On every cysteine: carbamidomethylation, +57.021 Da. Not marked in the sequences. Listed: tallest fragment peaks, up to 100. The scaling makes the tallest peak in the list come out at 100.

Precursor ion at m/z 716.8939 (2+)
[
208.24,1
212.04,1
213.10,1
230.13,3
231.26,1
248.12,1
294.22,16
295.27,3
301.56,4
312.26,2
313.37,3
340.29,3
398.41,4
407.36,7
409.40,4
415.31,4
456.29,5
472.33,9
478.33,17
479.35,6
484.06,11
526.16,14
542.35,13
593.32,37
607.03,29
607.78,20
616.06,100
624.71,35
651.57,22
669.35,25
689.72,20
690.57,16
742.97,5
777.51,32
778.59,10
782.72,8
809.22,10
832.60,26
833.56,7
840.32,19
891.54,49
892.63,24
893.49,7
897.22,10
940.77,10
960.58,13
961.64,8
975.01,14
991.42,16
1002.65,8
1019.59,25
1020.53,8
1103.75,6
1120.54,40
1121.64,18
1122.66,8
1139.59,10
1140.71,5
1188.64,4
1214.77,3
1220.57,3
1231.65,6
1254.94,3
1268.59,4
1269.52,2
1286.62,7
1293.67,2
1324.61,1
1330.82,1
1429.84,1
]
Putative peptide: LAQTQNALDALFK
Estimated confidence: 99%
Modifications: none
Chemical formula: C64H105N17O20
Matched intensity: 57%
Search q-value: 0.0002
Source protein: Tektin-2 (Tekt2, Q922G7)
Residues: 356-368
Order taken from the database: L1-A2, A7-L8
Assigned peaks:
| m/z | ion |
|---|---|
| 294.22 | y2+ |
| 407.36 | y3+ |
| 478.33 | y4+ |
| 593.32 | y5+ |
| 777.51 | y7+ |
| 891.54 | y8+ |
| 1019.59 | y9+ |
| 1120.54 | y10+ |
| 624.71 | y11++ |
| 313.37 | b3+ |
| 542.35 | b5+ |
| 1139.59 | b11+ |
| 1286.62 | b12+ |
| 1002.65 | y9-NH3+ |
| 1103.75 | y10-NH3+ |
| 1231.65 | y11-NH3+ |
| 616.06 | y11-H2O++ |
| 651.57 | y12-H2O++ |
| 1268.59 | b12-H2O+ |
| 479.35 | y4+ 13C |
| 778.59 | y7+ 13C |
| 892.63 | y8+ 13C |
| 1020.53 | y9+ 13C |
| 1140.71 | b11+ 13C |
| 1269.52 | b12-H2O+ 13C |

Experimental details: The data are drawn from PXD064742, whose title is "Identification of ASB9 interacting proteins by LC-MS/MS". Species: Mus musculus. Sample conditions: material: testis lysate; treatment: immunoprecipitation with anti-ASB9 antibody; extract: ASB9 immunoprecipitate, in-gel digest. The protein sample was treated with trypsin for digestion. The measurements were made on LTQ Orbitrap Velos. Fragment tolerance: 0.5 m/z.